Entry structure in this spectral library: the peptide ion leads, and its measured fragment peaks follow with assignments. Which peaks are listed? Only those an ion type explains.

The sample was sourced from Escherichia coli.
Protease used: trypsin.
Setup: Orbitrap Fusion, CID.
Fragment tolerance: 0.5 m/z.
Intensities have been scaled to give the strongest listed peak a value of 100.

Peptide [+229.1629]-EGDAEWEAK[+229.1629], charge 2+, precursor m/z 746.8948
- 331.18;3 a1
- 359.11;8 b1
- 376.27;11 y1
- 416.22;3 b2
- 447.33;29 y2
- 448.49;2 y2 iso1
- 531.30;95 b3
- 576.30;11 y3
- 602.22;8 b4
- 703.37;4 a5
- 731.28;28 b5
- 732.13;5 b5 iso1
- 737.85;17 p-H2O²⁺
- 762.38;28 y4
- 873.45;3 y5-H2O
- 891.44;10 y5
- 917.37;12 b6
- 944.46;2 y6-H2O
- 962.50;100 y6
- 963.65;16 y6 iso1
- 1018.43;3 a7
- 1046.39;38 b7
- 1047.54;8 b7 iso1
- 1059.46;3 y7-H2O
- 1077.46;4 y7
- 1117.46;14 b8
- 1118.39;2 b8 iso1
- 1134.51;21 y8
- 1135.47;8 y8 iso1
Reliability: confident

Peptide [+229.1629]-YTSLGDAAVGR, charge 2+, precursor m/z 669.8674
- 365.14;4 a1
- 393.22;9 b1
- 473.24;86 y5
- 494.21;5 b2
- 563.24;2 b3-H2O
- 581.22;7 b3
- 645.30;7 y7
- 660.80;16 p-H2O²⁺
- 694.37;6 b4
- 751.41;4 b5
- 758.36;4 y8
- 845.41;11 y9
- 866.42;100 b6
- 937.42;8 b7
- 946.50;22 y10
- 947.59;4 y10 iso1
- 1008.53;16 b8
- 1009.54;2 b8 iso1
- 1107.60;7 b9
- 1164.57;5 b10
Reliability: confident

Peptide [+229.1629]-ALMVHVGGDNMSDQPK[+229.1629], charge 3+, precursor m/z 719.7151
- 376.18;25 y1
- 473.34;100 y2
- 545.31;18 b3
- 555.50;46 b9²⁺
- 584.31;45 y3-NH3
- 585.26;16 y3-NH3 iso1
- 601.37;52 y3
- 602.25;21 y3 iso1
- 644.28;43 b4
- 678.21;66 b11²⁺
- 781.44;40 b5
- 803.44;42 y5
- 843.29;82 b14²⁺
- 880.41;14 b6
- 934.45;18 y6
- 1048.51;14 y7
- 1277.59;17 y10
Reliability: confident

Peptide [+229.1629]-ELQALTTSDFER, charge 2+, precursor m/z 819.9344
- 359.08;17 b1
- 451.18;47 y3
- 472.25;18 b2
- 600.32;49 b3
- 653.30;14 y5
- 671.36;37 b4
- 766.38;13 b5-H2O
- 767.42;23 b5-NH3
- 784.42;62 b5
- 810.83;73 p-H2O²⁺
- 855.34;23 y7
- 885.39;19 b6
- 968.44;33 y8
- 986.48;16 b7
- 1039.41;48 y9
- 1167.44;29 y10
- 1168.38;14 y10 iso1
- 1188.61;100 b9
- 1280.77;61 y11
- 1464.83;38 b11
Reliability: confident